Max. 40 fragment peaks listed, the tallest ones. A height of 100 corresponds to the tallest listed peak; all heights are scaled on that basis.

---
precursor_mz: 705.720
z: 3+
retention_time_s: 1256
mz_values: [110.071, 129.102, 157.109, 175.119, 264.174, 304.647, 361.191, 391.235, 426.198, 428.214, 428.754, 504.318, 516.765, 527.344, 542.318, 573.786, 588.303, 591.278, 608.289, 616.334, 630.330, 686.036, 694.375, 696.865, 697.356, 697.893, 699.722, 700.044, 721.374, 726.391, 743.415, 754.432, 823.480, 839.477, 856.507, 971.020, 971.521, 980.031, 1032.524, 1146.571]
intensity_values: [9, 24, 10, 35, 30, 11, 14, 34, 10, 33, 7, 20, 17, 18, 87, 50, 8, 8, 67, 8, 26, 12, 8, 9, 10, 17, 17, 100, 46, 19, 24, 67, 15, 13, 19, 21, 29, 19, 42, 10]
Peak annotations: {"110.071": "imm. H", "157.109": "y(1)-H2O", "175.119": "y(1)", "264.174": "y(4)^2", "304.647": "b(5)^2", "361.191": "b(6)^2", "426.198": "int(PVDN)", "428.754": "y(7)^2", "516.765": "b(9)^2", "527.344": "y(4)", "542.318": "y(9)^2", "573.786": "b(10)^2", "608.289": "b(5)", "630.330": "b(11)^2", "697.893": "y(12)^2", "699.722": "precursor-H2O^3", "700.044": "precursor-NH3^3", "721.374": "b(6)", "726.391": "y(6)-NH3", "743.415": "y(6)", "754.432": "y(13)^2", "839.477": "y(7)-NH3", "856.507": "y(7)", "971.020": "b(17)^2", "971.521": "y(17)-NH3^2", "980.031": "y(17)^2", "1032.524": "b(9)", "1146.571": "b(10)"}
Ranked matches:
1. RQAHDIPVDNIISEPVRR | 0.99
Formula: C90H151N31O28
Share of listed intensity explained: 81%
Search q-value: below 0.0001
From protein: mannose-1-phosphate guanylyltransferase (Amuc_1192, B2URD2)
Residues: 68-85
Species: Akkermansia muciniphila
Observed mass: 2114.138 Da

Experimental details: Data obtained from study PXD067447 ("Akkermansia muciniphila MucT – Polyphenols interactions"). Material from Akkermansia muciniphila ATCC BAA-835 was analysed. The sample: strain: MucT (ATCC BAA-835); material: cells; medium: basal medium; treatment: vehicle control; time: 12 h. Enzyme: trypsin. Fragmentation by HCD; spectra measured on Orbitrap Exploris 480.